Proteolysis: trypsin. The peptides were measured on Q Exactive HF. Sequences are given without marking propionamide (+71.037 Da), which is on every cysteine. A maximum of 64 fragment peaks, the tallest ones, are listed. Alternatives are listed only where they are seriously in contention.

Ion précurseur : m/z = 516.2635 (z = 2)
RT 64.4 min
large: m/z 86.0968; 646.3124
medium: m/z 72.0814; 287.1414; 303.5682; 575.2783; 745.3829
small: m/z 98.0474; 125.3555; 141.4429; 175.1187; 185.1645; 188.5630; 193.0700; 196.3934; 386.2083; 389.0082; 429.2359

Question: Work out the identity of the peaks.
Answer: 86.10 (Imm-L/I) | 646.31 (y(6)) | 287.14 (b(2)) | 745.38 (y(7)) | 575.28 (y(5)) | 72.08 (Imm-V) | 175.12 (y(1)) | 386.21 (b(3))

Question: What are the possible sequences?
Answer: [+42.0106]-MLVAEAAER - 99%

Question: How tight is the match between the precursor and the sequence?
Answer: The deviation from the calculated m/z of 516.2631 is +0.7 ppm.